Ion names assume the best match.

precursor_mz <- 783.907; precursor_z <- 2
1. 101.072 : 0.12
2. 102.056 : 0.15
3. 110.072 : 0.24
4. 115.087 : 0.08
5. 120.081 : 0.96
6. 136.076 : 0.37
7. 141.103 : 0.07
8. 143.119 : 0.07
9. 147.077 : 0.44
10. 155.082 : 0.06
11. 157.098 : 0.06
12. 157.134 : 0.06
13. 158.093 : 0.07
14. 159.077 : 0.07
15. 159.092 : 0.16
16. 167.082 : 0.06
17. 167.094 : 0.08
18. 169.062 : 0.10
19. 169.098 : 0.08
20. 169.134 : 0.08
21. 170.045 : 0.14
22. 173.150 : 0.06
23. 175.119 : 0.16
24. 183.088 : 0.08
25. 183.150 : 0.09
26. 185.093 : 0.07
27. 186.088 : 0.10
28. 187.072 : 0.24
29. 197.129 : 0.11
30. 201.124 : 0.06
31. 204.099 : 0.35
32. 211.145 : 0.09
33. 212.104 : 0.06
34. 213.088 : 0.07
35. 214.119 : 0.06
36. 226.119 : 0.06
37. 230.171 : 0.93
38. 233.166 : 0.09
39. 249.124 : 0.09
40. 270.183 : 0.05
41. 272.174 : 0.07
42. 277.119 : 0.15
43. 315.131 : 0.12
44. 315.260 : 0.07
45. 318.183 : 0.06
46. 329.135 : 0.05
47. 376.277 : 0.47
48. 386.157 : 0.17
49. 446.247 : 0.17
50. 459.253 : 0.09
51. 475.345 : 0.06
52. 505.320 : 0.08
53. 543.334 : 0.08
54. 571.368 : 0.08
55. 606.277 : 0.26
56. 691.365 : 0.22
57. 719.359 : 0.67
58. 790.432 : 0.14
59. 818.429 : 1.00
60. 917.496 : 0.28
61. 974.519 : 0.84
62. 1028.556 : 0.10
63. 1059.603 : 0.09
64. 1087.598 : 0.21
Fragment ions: imm. Q (101.07), imm. E (102.06), imm. F (120.08), y1 (147.08), internal-VG (157.10), y2-H2O (186.09), y2-NH3 (187.07), y2 (204.10), whole tag (230.17), internal-FE-CO (249.12), internal-VGL (270.18), internal-FE (277.12), y3-H2O (315.13), internal-GLF (318.18), b2 (446.25), b3 (606.28), a4 (691.37), b4 (719.36), a5 (790.43), b5 (818.43), b6 (917.50), b7 (974.52), a8 (1059.60), b8 (1087.60)
Proposed peptide: [TMT6plex]-TDC[Carbamidomethyl]LVVGLFEGQ
Estimated probability: 99%
Chemical formula: C66[13C]4H112N15[15N]O22S | Calculated mass: 1565.7962 Da | Bond coverage: 9 of 11 | Protein match: Probable cytosol aminopeptidase (pepA, Q0K7F5) | Location: 23-34 | Order not shown by the fragments: T1-D2, F9-E10

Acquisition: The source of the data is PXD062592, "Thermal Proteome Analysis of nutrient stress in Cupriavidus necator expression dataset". Organism(s): Cupriavidus necator H16. Recorded for this sample: strain: H16; material: cells. Proteolysis was carried out with trypsin. The data come from Q Exactive. These are deconvoluted peaks, so an ion of higher charge, the precursor included, can appear at its 1+ m/z.